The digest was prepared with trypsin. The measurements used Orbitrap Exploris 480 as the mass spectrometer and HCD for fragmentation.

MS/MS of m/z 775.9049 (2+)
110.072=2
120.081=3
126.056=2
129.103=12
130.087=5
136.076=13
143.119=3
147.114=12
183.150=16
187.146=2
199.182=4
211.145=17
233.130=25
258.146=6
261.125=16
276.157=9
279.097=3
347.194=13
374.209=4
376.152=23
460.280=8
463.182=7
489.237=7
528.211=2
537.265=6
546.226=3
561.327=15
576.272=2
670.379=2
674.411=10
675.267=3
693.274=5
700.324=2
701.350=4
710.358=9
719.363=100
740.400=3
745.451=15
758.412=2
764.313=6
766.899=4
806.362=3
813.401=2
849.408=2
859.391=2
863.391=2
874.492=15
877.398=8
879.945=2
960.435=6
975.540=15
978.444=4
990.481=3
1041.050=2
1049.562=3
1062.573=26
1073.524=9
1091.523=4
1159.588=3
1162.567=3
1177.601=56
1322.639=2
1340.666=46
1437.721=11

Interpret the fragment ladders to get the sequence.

The precursor ion (m/z 775.9049, charge 2+) has a neutral mass of 1549.795 Da.

The y series is read from the C-terminus and starts from water plus a proton (19.018):
y1 147.114: +128.096 = K
y2 276.157: +129.043 = E
y3 347.194: +71.037 = A
y4 460.280: +113.086 = L/I
y5 561.327: +101.047 = T
y6 674.411: +113.084 = L/I
y7 745.451: +71.040 = A
y8 874.492: +129.041 = E
y9 975.540: +101.048 = T
y10 1062.573: +87.033 = S
y11 1177.601: +115.028 = D
y12 1340.666: +163.065 = Y
y13 1437.721: +97.055 = P
Last y ion to whole peptide (MH+): 113.08 = L/I

Reading from the N-terminal end, the b series starts at a proton (1.007):
b2 211.145: +210.138 = possibly L/I + P
b3 374.209: +163.064 = Y
b4 489.237: +115.028 = D
b5 576.272: +87.035 = S
b7 806.362: +230.090 = possibly E + T, or M + V
b8 877.398: +71.036 = A
b9 990.481: +113.083 = L/I
b10 1091.523: +101.042 = T

Record: peptide IPYDSTEALTLAEK, matched; mass 1549.788 Da, calculated. These steps cannot tell L from I.

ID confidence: very strong
Peak assignments: 147.114 y1, 276.157 y2, 347.194 y3, 460.280 y4, 561.327 y5, 674.411 y6, 745.451 y7, 874.492 y8, 975.540 y9, 1062.573 y10, 1177.601 y11, 1340.666 y12, 1437.721 y13, 719.363 y13^2, 211.145 b2, 374.209 b3, 489.237 b4, 576.272 b5, 806.362 b7, 877.398 b8, 990.481 b9, 1091.523 b10, 129.103 y1-H2O, 130.087 y1-NH3, 258.146 y2-H2O, 1159.588 y11-H2O, 710.358 y13-H2O^2, 859.391 b8-H2O, 1073.524 b10-H2O, 183.150 a2, 849.408 a8, 766.899 precursor-H2O^2, 233.130 internal PY-CO, 261.125 internal PY, 279.097 internal YD, 376.152 internal PYD, 463.182 internal PYDS, 693.274 internal PYDSTE, 136.076 imm. Y